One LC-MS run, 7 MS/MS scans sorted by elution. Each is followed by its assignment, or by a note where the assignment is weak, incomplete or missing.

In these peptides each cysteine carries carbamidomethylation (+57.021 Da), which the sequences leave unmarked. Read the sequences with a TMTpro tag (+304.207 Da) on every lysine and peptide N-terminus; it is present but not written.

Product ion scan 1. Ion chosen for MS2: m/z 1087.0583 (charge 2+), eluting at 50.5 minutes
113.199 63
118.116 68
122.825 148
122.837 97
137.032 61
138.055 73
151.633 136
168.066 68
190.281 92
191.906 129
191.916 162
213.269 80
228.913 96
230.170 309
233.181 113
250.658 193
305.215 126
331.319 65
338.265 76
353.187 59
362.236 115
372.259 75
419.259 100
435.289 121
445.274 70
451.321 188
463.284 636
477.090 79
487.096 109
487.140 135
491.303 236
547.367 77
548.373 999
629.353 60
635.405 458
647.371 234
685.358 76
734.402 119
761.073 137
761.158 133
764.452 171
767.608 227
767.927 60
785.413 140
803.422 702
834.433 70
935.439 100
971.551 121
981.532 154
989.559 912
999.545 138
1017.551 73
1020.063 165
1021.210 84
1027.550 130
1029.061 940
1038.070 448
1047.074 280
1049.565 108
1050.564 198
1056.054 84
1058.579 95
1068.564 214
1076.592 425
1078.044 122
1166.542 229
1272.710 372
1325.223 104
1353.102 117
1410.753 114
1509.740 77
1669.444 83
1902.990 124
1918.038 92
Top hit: GTPSSS(ph)PVSPQESPK
Assignment confidence: 98%
Theoretical neutral mass: 2172.0961 Da; Explained intensity: 50%
Fragment annotation:
  451.321 y1
  548.373 y2
  635.405 y3
  764.452 y4
  989.559 y6
  1076.592 y7
  1272.710 y9
  362.236 b1
  463.284 b2
  647.371 b4
  734.402 b5
  971.551 y6-H2O
  1058.579 y7-H2O
  445.274 b2-H2O
  629.353 b4-H2O
  803.422 b6-H3PO4
  999.545 b8-H3PO4
  1166.542 b9-H2O
  435.289 a2
  1038.070 p-H3PO4²⁺
  1078.044 p-H2O²⁺
  305.215 cleaved tag

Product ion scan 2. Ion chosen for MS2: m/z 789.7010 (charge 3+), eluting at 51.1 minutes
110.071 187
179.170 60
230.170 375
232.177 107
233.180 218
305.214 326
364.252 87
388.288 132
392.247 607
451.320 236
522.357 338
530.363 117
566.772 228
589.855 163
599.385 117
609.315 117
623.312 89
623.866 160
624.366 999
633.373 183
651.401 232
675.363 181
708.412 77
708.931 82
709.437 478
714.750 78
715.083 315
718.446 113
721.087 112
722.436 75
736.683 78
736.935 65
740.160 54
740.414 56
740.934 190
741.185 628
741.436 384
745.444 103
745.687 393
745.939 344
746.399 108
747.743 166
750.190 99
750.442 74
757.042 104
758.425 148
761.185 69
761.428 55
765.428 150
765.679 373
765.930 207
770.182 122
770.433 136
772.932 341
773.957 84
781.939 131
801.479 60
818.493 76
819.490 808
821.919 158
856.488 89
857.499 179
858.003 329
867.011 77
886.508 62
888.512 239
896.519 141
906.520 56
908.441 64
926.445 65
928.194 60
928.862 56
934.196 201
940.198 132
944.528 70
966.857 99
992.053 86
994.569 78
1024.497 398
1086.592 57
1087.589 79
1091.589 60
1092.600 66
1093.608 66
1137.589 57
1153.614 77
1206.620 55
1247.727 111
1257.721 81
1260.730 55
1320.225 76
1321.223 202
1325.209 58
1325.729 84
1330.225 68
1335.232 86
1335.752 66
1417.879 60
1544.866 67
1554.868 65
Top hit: DQFGSSHS(ph)LPEVQQHMR
Assignment confidence: 75%
Could also be: DQFGS(ph)SHSLPEVQQHMR (10%); DQFGSS(ph)HSLPEVQQHMR (5%)
Localization is not certain.
Fragment annotation under the best match:
  1024.497 y8
  1137.589 y9
  926.445 b6
  1206.620 y10-H3PO4
  908.441 b6-H2O
  566.772 b8-H3PO4²⁺
  623.312 b9-H3PO4²⁺
  392.247 a1
  757.042 p-H3PO4³⁺
  110.071 immonium H
  305.214 cleaved tag

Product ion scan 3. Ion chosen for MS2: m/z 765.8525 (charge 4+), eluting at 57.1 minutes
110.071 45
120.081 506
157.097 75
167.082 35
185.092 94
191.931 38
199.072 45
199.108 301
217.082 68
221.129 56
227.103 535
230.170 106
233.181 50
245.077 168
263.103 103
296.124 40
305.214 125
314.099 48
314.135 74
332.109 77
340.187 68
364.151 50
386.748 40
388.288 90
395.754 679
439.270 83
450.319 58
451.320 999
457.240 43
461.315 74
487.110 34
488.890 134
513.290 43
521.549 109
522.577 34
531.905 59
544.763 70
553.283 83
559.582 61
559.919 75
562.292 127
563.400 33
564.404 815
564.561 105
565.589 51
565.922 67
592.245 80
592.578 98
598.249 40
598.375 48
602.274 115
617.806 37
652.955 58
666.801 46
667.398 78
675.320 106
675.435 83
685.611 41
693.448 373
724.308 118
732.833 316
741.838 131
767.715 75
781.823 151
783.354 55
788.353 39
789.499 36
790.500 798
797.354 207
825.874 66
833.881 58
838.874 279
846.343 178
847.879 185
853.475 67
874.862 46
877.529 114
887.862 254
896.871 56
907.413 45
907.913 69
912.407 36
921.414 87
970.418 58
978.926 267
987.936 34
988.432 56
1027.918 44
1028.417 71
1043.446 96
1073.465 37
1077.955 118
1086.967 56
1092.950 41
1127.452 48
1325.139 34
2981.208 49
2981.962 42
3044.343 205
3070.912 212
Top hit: RHS(ph)WHDEDDETFDESPELK
Assignment confidence: 99%
Theoretical neutral mass: 3059.3795 Da; Explained intensity: 75%
Fragment annotation:
  451.320 y1
  564.404 y2
  693.448 y3
  790.500 y4
  395.754 y4²⁺
  877.529 y5
  439.270 y5²⁺
  461.315 b1
  598.375 b2
  544.763 b5²⁺
  602.274 b6²⁺
  666.801 b7²⁺
  724.308 b8²⁺
  781.823 b9²⁺
  521.549 b9³⁺
  846.343 b10²⁺
  564.561 b10³⁺
  896.871 b11²⁺
  598.249 b11³⁺
  1027.918 b13²⁺
  685.611 b13³⁺
  675.435 y3-H2O
  386.748 y4-H2O²⁺
  667.398 b3-H3PO4
  853.475 b4-H3PO4
  553.283 b6-H3PO4²⁺
  617.806 b7-H3PO4²⁺
  675.320 b8-H3PO4²⁺
  732.833 b9-H3PO4²⁺
  797.354 b10-H3PO4²⁺
  847.879 b11-H3PO4²⁺
  887.862 b11-H2O²⁺
  921.414 b12-H3PO4²⁺
  978.926 b13-H3PO4²⁺
  1043.446 b14-H3PO4²⁺
  1086.967 b15-H3PO4²⁺
  1127.452 b15-NH3²⁺
  157.097 int(SP-CO)
  167.082 int(SP-H2O)
  185.092 int(SP)
  199.072 int(ES-H2O)
  199.108 int(PE-CO)
  217.082 int(ES)
  227.103 int(PE)
  245.077 int(DE)
  263.103 int(FD)
  296.124 int(ESP-H2O)
  314.099 int(DES-H2O)
  314.135 int(ESP)
  332.109 int(DES)
  340.187 int(PEL)
  364.151 int(TFD)
  110.071 immonium H
  120.081 immonium F
  305.214 cleaved tag
  1028.417 b13²⁺ isotope

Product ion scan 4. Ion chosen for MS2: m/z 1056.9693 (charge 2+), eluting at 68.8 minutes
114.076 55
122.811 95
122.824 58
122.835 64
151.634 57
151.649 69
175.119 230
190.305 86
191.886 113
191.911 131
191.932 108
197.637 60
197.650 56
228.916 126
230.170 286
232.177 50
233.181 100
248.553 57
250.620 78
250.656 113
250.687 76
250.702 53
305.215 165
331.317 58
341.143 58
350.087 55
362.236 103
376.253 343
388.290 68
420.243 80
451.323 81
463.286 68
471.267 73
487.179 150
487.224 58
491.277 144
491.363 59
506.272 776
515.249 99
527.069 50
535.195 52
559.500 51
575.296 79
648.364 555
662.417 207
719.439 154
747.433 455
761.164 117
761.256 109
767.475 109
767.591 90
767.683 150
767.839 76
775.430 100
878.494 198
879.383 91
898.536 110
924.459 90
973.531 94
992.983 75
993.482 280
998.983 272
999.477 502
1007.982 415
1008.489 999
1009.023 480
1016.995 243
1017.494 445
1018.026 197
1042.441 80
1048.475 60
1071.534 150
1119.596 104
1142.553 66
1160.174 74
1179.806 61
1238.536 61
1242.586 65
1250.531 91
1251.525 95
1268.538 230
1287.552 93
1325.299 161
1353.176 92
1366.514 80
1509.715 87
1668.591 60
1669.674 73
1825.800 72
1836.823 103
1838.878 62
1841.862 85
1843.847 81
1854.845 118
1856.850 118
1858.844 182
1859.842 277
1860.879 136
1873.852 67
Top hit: GTGQVPEYGCSS(ph)PSFR
Assignment confidence: 95%
Theoretical neutral mass: 2111.9308 Da; Explained intensity: 25%
Fragment annotation:
  175.119 y1
  506.272 y4
  1366.514 y11
  362.236 b1
  463.286 b2
  648.364 b4
  747.433 b5
  973.531 b7
  575.296 y5-H3PO4
  879.383 y8-H3PO4
  1042.441 y9-H3PO4
  1268.538 y11-H3PO4
  719.439 a5
  1007.982 p-H3PO4²⁺
  305.215 cleaved tag

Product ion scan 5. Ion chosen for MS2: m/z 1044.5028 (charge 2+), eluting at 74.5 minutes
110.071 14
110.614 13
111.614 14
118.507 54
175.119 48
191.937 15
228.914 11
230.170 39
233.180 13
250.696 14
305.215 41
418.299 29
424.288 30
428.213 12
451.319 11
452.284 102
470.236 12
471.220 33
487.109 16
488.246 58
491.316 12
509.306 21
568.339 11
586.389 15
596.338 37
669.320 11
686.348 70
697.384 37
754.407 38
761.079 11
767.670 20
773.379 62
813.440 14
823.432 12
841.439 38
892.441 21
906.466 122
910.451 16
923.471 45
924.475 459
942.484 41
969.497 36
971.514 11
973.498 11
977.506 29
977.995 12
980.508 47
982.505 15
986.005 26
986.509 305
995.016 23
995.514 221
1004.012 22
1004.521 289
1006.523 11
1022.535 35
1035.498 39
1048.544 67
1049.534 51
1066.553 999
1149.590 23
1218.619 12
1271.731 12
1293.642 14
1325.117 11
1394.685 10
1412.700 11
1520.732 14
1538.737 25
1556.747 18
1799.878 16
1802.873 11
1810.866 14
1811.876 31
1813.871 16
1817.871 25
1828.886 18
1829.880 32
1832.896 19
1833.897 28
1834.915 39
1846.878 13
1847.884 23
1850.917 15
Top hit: FGSTGST(ph)PPVSPTPSER
Assignment confidence: 98%
Theoretical neutral mass: 2086.9897 Da; Explained intensity: 60%
Fragment annotation:
  175.119 y1
  488.246 y4
  686.348 y6
  773.379 y7
  969.497 y9
  1066.553 y10
  452.284 b1
  509.306 b2
  596.338 b3
  697.384 b4
  754.407 b5
  841.439 b6
  470.236 y4-H2O
  471.220 y4-NH3
  669.320 y6-NH3
  428.213 y8-NH3²⁺
  1048.544 y10-H2O
  1049.534 y10-NH3
  1149.590 y11-H3PO4
  1293.642 y13-H3PO4
  1394.685 y14-H3PO4
  1538.737 y16-H3PO4
  823.432 b6-H2O
  924.475 b7-H3PO4
  424.288 a1
  568.339 a3
  813.440 a6
  995.514 p-H3PO4²⁺
  1035.498 p-H2O²⁺
  305.215 cleaved tag

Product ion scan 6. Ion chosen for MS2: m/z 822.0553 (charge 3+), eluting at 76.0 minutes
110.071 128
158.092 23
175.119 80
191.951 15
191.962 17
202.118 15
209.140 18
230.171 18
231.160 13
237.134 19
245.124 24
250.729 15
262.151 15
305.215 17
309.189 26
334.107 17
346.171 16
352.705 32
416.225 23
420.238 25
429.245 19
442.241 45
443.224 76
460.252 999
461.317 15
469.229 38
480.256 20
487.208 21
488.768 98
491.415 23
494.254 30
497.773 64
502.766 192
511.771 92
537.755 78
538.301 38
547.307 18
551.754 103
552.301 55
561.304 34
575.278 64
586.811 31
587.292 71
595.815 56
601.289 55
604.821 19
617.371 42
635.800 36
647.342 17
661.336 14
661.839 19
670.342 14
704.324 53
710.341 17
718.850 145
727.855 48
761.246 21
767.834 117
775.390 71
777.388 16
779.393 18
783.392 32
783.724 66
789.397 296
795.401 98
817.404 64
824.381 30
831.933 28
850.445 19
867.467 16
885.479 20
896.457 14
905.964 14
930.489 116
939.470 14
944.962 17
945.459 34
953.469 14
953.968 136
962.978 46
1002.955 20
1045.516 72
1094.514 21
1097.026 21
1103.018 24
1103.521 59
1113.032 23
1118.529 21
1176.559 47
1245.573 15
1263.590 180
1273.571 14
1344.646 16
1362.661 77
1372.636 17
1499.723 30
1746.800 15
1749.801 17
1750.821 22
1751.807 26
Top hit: RSS(ph)SYHVSMDLLEDPTSR
Assignment confidence: 60%
Could also be: RS(ph)SSYHVSMDLLEDPTSR (35%)
Localization is not certain.
Fragment annotation under the best match:
  175.119 y1
  262.151 y2
  460.252 y4
  575.278 y5
  704.324 y6
  817.404 y7
  930.489 y8
  1045.516 y9
  1176.559 y10
  1263.590 y11
  1362.661 y12
  1499.723 y13
  1749.801 y15
  461.317 b1
  231.160 b1²⁺
  551.754 b6²⁺
  601.289 b7²⁺
  767.834 b10²⁺
  824.381 b11²⁺
  1002.955 b14²⁺
  158.092 y1-NH3
  245.124 y2-NH3
  346.171 y3-NH3
  442.241 y4-H2O
  443.224 y4-NH3
  1245.573 y11-H2O
  1344.646 y12-H2O
  617.371 b3-H3PO4
  309.189 b3-H3PO4²⁺
  352.705 b4-H3PO4²⁺
  867.467 b5-H3PO4
  502.766 b6-H3PO4²⁺
  552.301 b7-H3PO4²⁺
  595.815 b8-H3PO4²⁺
  635.800 b8-H2O²⁺
  661.336 b9-H3PO4²⁺
  718.850 b10-H3PO4²⁺
  775.390 b11-H3PO4²⁺
  831.933 b12-H3PO4²⁺
  896.457 b13-H3PO4²⁺
  953.968 b14-H3PO4²⁺
  789.397 p-H3PO4³⁺
  209.140 int(HV-CO)
  237.134 int(HV)
  334.107 int(SMD)
  110.071 immonium H
  305.215 cleaved tag
  661.839 b9-H3PO4²⁺ isotope

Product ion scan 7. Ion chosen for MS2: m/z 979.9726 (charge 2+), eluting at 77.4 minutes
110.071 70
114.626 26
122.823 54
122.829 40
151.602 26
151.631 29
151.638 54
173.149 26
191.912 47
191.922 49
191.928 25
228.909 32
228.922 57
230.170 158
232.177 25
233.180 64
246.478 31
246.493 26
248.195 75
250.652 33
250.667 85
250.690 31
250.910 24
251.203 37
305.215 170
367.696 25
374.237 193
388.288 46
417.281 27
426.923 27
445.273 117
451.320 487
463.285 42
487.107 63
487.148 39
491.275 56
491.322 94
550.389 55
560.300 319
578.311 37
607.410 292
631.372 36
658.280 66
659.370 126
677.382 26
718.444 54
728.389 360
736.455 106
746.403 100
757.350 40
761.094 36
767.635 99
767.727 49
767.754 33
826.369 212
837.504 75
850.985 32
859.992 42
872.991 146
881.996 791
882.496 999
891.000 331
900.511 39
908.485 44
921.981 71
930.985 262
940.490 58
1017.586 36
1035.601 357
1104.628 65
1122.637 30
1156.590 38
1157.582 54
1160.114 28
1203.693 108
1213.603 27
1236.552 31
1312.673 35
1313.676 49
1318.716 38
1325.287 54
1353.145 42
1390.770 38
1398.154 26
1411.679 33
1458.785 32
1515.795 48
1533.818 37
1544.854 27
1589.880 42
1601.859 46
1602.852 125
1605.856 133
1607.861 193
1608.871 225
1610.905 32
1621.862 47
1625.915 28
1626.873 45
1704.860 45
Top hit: S(ph)ADVS(ph)PTTEGVK
Assignment confidence: 99%
Theoretical neutral mass: 1957.9296 Da; Explained intensity: 31%
Fragment annotation:
  451.320 y1
  550.389 y2
  607.410 y3
  736.455 y4
  837.504 y5
  1035.601 y7
  658.280 b3
  757.350 b4
  718.444 y4-H2O
  1017.586 y7-H2O
  1104.628 y8-H3PO4
  1203.693 y9-H3PO4
  1318.716 y10-H3PO4
  445.273 b2-H3PO4
  560.300 b3-H3PO4
  659.370 b4-H3PO4
  826.369 b5-H3PO4
  930.985 p-H3PO4²⁺
  305.215 cleaved tag

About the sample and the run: organism=Mus musculus. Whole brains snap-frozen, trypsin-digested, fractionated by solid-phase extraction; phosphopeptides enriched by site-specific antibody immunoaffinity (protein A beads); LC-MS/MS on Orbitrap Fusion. Proteolytic enzyme: trypsin. Fragmentation: HCD; instrument: Orbitrap Fusion.